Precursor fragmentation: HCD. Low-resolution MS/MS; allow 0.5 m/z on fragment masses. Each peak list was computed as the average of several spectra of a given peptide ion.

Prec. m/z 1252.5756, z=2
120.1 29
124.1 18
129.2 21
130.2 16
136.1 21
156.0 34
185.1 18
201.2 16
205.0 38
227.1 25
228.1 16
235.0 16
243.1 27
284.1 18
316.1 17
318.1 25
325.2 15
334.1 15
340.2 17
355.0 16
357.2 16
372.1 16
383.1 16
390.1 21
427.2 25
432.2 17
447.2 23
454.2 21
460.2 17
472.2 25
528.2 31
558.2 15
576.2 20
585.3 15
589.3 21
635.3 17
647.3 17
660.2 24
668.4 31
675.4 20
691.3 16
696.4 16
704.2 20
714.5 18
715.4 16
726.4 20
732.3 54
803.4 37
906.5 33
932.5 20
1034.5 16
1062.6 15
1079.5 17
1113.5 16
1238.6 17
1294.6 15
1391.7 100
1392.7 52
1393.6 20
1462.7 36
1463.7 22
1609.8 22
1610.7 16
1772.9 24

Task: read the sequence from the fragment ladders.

Precursor m/z 1252.5756 at 2+ works out to 2503.137 Da neutral mass.

y fragments, read from the C-terminus, starting with one water and one proton (19.018):
y1 156.0: +137.0 = H
y2 227.1: +71.1 = A
y3 340.2: +113.1 = L/I
y4 427.2: +87.0 = S
y5 528.2: +101.0 = T
y6 675.4: +147.2 = F
y ion 803.4: +128.0 = maybe K/Q, or A + G; order not shown
y ion 932.5: +129.1 = E
y ion 1079.5: +147.0 = F
y ion 1294.6: +215.1 = maybe K/Q + S, or N + T; order not shown
y ion 1391.7: +97.1 = P
y ion 1462.7: +71.0 = A
y ion 1609.8: +147.1 = F
y ion 1772.9: +163.1 = Y
How far from the last y ion to MH+? 731.2 = unidentified residues

b ions, from the N-terminus, starting at a proton (1.007):
b2 205.0: +204.0 = maybe C + T, or F + G, or G + M(+15.99); order not shown
b3 318.1: +113.1 = L/I
b4 447.2: +129.1 = E
b5 576.2: +129.0 = E
b ion 1113.5: +537.3 = unidentified residues

Across the two ladders, b 576.2 to the complement of y 1772.9: 156.1 = maybe R, or G + V; order not shown

Combined: <gap 204.0>LEE<gap 156.1>YFAP<gap 215.1>FE<gap 128.0>FTSLAH. These steps give only the mass of each gap. Mass does not tell L from I, so L stands for either.

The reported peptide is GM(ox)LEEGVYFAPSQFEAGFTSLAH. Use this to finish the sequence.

204.0 = GM(ox) (calculated 204.057)
156.1 = GV (calculated 156.090)
215.1 = SQ (calculated 215.091)
128.0 = AG (calculated 128.059)
The peptide's calculated mass is 2503.137 Da.

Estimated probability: 99%
Annotation: 120.1 immonium F; 136.1 immonium Y; 156.0 y1; 205.0 b2; 227.1 y2; 318.1 b3; 340.2 y3; 427.2 y4; 447.2 b4; 528.2 y5; 558.2 b5-H2O; 576.2 b5; 675.4 y6; 696.4 y13 2+; 704.2 a7; 732.3 y7 or b7; 803.4 y8; 932.5 y9; 1079.5 y10; 1113.5 b10; 1294.6 y12; 1391.7 y13; 1392.7 y13 13C; 1462.7 y14; 1463.7 y14 13C; 1609.8 y15; 1610.7 y15 13C; 1772.9 y16